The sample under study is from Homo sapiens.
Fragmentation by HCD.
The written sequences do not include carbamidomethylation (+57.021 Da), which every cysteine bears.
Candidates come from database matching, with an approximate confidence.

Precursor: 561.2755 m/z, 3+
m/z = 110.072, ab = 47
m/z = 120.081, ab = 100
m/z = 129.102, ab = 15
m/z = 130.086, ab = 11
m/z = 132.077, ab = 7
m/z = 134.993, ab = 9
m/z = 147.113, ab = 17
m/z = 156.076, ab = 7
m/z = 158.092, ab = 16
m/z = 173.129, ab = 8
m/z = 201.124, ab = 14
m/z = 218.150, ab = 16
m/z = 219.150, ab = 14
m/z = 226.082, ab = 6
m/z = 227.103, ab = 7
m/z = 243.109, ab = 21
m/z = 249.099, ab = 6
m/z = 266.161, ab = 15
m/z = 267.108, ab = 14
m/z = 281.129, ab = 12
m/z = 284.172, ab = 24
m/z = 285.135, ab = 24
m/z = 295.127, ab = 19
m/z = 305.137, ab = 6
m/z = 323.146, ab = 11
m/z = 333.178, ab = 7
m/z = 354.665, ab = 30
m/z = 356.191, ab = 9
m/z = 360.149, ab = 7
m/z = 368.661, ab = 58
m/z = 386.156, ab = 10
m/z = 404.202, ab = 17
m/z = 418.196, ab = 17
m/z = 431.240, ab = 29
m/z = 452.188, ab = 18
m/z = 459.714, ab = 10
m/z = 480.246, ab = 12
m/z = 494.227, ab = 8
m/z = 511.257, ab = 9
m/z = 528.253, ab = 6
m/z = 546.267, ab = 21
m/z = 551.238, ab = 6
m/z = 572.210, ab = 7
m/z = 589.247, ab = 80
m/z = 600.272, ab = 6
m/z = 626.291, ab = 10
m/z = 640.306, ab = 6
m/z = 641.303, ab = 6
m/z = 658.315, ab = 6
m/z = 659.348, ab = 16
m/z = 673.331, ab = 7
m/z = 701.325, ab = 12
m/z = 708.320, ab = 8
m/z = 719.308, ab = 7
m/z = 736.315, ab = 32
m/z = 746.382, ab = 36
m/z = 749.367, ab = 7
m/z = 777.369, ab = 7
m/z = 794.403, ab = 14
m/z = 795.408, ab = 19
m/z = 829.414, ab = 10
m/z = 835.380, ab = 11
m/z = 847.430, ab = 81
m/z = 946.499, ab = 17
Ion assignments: 110.072: immonium H, 120.081: immonium F, 129.102: y1-H2O, 130.086: y1-NH3, 147.113: y1, 158.092: a2, 173.129: internal VT-CO, 201.124: internal VT, 249.099: internal HE-H2O, 266.161: y2-H2O, 267.108: internal HE, 284.172: y2, 285.135: internal HF, 295.127: b5++, 305.137: b3-H2O, 323.146: b3, 360.149: b6-NH3++, 368.661: b6++, 418.196: b7++, 431.240: y3, 452.188: b4, 459.714: b8-H2O++, 528.253: y4-H2O, 546.267: y4, 551.238: internal HEHF, 589.247: b5, 626.291: b11++, 659.348: y5, 708.320: a6, 736.315: b6, 746.382: y6, 829.414: y7-H2O, 835.380: b7, 847.430: y7, 946.499: y8
Likeliest peptide: NAHEHFVTSLDFHK - 99%
Chemical formula: C76H108N22O22
Calculated monoisotopic mass: 1680.8009 Da
Matched intensity: 73%
Protein match: Platelet-activating factor acetylhydrolase IB subunit beta (PAFAH1B1, P43034)
Residues: 377-390
Organism: Homo sapiens
Measured neutral mass: 1680.805 Da
Order not fixed by the main ion series: N1-H3